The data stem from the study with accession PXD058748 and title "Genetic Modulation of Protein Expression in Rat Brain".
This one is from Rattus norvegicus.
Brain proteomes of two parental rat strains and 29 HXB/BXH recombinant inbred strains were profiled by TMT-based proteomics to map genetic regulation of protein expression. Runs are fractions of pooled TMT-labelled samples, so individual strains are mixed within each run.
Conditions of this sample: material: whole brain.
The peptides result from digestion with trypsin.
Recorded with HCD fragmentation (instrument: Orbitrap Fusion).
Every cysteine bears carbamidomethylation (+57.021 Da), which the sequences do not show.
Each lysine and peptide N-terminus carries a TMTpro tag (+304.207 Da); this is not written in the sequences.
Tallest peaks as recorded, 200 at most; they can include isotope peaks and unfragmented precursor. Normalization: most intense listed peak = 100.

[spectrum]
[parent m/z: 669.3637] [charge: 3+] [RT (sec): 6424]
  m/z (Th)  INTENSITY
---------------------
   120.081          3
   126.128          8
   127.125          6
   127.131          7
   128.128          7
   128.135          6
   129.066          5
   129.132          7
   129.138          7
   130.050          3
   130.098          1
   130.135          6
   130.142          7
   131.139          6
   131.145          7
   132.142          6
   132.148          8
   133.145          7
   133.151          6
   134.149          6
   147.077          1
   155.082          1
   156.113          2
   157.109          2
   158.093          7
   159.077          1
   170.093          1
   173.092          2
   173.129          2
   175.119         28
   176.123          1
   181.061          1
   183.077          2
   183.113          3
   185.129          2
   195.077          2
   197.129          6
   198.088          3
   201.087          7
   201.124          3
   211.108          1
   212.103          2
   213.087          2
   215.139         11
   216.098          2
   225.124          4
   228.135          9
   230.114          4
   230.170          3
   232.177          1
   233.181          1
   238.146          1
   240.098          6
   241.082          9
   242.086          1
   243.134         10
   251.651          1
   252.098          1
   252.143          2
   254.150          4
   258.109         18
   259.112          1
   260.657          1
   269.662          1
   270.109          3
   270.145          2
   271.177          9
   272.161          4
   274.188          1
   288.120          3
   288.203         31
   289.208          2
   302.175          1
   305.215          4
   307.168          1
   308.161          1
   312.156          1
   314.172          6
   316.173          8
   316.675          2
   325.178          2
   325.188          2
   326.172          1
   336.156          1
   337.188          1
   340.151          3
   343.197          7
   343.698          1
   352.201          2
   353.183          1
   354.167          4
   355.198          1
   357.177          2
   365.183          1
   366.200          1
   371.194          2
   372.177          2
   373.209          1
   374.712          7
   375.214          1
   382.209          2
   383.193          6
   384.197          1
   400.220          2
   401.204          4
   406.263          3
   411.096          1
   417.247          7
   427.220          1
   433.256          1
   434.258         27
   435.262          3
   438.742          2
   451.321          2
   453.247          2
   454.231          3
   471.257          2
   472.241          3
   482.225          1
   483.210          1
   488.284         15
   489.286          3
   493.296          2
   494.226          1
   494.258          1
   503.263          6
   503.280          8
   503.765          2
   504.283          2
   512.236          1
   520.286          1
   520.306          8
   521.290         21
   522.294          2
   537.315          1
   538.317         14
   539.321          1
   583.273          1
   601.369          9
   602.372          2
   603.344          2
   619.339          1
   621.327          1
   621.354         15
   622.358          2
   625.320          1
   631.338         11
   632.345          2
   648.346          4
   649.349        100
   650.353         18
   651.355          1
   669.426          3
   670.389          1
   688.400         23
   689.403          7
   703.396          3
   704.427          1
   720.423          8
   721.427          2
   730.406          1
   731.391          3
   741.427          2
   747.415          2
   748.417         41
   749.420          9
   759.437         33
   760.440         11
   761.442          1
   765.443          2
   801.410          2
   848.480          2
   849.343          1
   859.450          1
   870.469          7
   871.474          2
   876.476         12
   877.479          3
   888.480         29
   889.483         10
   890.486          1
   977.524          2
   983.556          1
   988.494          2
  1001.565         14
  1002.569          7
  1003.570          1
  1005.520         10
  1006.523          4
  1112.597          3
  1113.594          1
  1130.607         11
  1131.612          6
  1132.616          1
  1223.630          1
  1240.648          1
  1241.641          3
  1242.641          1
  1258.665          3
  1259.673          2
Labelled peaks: 175.119 y1 +R, 288.203 y2 +L, 417.247 y3 +E, 488.284 y4 +A, 601.369 y5 +L, 688.400 y6 +S, 759.437 y7 +A, 888.480 y8 +E, 1001.565 y9 +L, 1130.607 y10 +E, 1258.665 y11 +Q, 453.247 y12^3+ +V, 434.258 b1 +E, 521.290 b2 +S, 649.349 b3 +Q, 748.417 b4 +V, 876.476 b5 +Q, 1005.520 b6 +E, 157.109 y1-18, 158.093 y1-17, 271.177 y2-17, 400.220 y3-17, 471.257 y4-17, 741.427 y7-18, 870.469 y8-18, 983.556 y9-18, 1112.597 y10-18, 1240.648 y11-18, 1241.641 y11-17, 621.327 y11-17^2+, 503.280 b2-18, 631.338 b3-18, 730.406 b4-18, 731.391 b4-17, 859.450 b5-17, 988.494 b6-17, 406.263 a1, 493.296 a2, 621.354 a3, 720.423 a4, 848.480 a5, 977.524 a6, 159.077 int. AS, 173.092 int. EA-28, 173.129 int. SL-28, 183.077 int. EA-18, 183.113 int. SL-18, 185.129 int. LA, 198.088 int. SQ-18, 201.087 int. EA, 201.124 int. SL, 215.139 int. EL-28, 216.098 int. SQ, 225.124 int. EL-18, 228.135 int. QV, 230.114 int. QE-28, 240.098 int. QE-18, 243.134 int. EL, 254.150 int. ASL-18, 258.109 int. QE, 270.109 int. EAS-18, 272.161 int. ASL, 288.120 int. EAS, 314.172 int. LEA, 343.197 int. ASLA, 353.183 int. QEL-18, 354.167 int. ELE-18, 357.177 int. VQE, 371.194 int. QEL, 372.177 int. ELE, 401.204 int. LEAS, 305.215 tag ion, 126.128 reporter, 127.125 reporter, 127.131 reporter, 128.128 reporter, 128.135 reporter, 129.132 reporter, 129.138 reporter, 130.135 reporter, 130.142 reporter, 131.139 reporter, 131.145 reporter, 132.142 reporter, 132.148 reporter, 133.145 reporter, 133.151 reporter, 134.149 reporter, 176.123 y1 isotope, 259.112 int. QE isotope, 289.208 y2 isotope, 435.262 b1 isotope, 489.286 y4 isotope, 504.283 b2-18 isotope, 522.294 b2 isotope, 602.372 y5 isotope, 622.358 a3 isotope, 632.345 b3-18 isotope, 650.353 b3 isotope, 651.355 b3 2nd isotope, 689.403 y6 isotope, 721.427 a4 isotope, 749.420 b4 isotope, 760.440 y7 isotope, 761.442 y7 2nd isotope, 871.474 y8-18 isotope, 877.479 b5 isotope, 889.483 y8 isotope, 890.486 y8 2nd isotope, 1002.569 y9 isotope, 1003.570 y9 2nd isotope, 1006.523 b6 isotope, 1113.594 y10-18 isotope, 1131.612 y10 isotope, 1132.616 y10 2nd isotope, 1242.641 y11-17 isotope, 1259.673 y11 isotope
Proposed peptides:
#1 ESQVQELEASLAELR, 99%
Mods: only the fixed ones | Chemical formula: C79[13C]7H145N21[15N]2O31 | Calculated monoisotopic mass: 2005.0652 Da | Precursor mass error: +2.0 ppm | Share of listed intensity explained: 83% | Bonds covered: 14 of 14 | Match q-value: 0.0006 | Source protein: Golgin subfamily A member 2 (Golga2, Q62839) | Location: 429-443 | Residues whose order the peaks leave open: none